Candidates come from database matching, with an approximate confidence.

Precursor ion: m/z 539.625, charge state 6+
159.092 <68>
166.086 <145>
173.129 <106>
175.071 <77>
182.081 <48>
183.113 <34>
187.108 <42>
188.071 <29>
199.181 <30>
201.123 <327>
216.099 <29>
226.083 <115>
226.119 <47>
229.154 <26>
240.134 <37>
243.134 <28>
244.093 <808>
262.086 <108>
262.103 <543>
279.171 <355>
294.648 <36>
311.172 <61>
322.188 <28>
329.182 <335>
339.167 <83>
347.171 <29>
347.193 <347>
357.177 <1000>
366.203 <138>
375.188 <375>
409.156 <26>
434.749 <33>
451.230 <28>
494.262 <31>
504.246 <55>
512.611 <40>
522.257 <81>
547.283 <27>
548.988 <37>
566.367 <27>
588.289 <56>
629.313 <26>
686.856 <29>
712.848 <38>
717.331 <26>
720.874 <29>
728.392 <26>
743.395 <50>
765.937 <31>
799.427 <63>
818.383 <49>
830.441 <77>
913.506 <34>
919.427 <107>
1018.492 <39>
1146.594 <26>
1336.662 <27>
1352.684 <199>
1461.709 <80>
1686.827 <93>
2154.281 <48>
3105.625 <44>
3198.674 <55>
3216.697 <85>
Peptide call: KLIDHEAKIKAGIEPQWEKVTTEHERF
Reliability: very likely
Modified residues: none
Explained intensity: 12%
Bond coverage: 11 of 26
Protein's organism: Caenorhabditis elegans
Neutral mass: 3231.706 Da
Order taken from the database: K1-E14, P15-Q16, W17-E18
Ion assignments:
159.092 <68> (immonium W)
166.086 <145> (y1)
173.129 <106> (n/a)
175.071 <77> (n/a)
182.081 <48> (n/a)
183.113 <34> (n/a)
187.108 <42> (n/a)
188.071 <29> (n/a)
199.181 <30> (n/a)
201.123 <327> (n/a)
216.099 <29> (n/a)
226.083 <115> (n/a)
226.119 <47> (y3++)
229.154 <26> (n/a)
240.134 <37> (n/a)
243.134 <28> (n/a)
244.093 <808> (n/a)
262.086 <108> (n/a)
262.103 <543> (n/a)
279.171 <355> (n/a)
294.648 <36> (y4++)
311.172 <61> (n/a)
322.188 <28> (y2)
329.182 <335> (n/a)
339.167 <83> (n/a)
347.171 <29> (n/a)
347.193 <347> (n/a)
357.177 <1000> (n/a)
366.203 <138> (n/a)
375.188 <375> (n/a)
409.156 <26> (n/a)
434.749 <33> (n/a)
451.230 <28> (y3)
494.262 <31> (n/a)
504.246 <55> (n/a)
512.611 <40> (n/a)
522.257 <81> (n/a)
547.283 <27> (n/a)
548.988 <37> (n/a)
566.367 <27> (n/a)
588.289 <56> (y4)
629.313 <26> (y10-H2O++)
686.856 <29> (n/a)
712.848 <38> (n/a)
717.331 <26> (y5)
720.874 <29> (n/a)
728.392 <26> (n/a)
743.395 <50> (n/a)
765.937 <31> (n/a)
799.427 <63> (n/a)
818.383 <49> (y6)
830.441 <77> (n/a)
913.506 <34> (n/a)
919.427 <107> (y7)
1018.492 <39> (y8)
1146.594 <26> (y9)
1336.662 <27> (n/a)
1352.684 <199> (n/a)
1461.709 <80> (y11)
1686.827 <93> (y13)
2154.281 <48> (n/a)
3105.625 <44> (n/a)
3198.674 <55> (n/a)
3216.697 <85> (n/a)

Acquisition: Origin (species): Caenorhabditis elegans. Recorded for this sample: strain: syp-4::ha(ie29); gfp::cosa-1(meIs8); genotype: HA-tagged SYP-4, GFP-tagged COSA-1; material: meiotic nuclei from germline; time: young adult (48 hours after L1); medium: peptone-enriched nematode growth medium with E. coli OP50; treatment: bait: anti-HA antibody (SYP-4::HA); extract: anti-HA immunoprecipitation, in-gel digestion. Proteins were cut into peptides with chymotrypsin.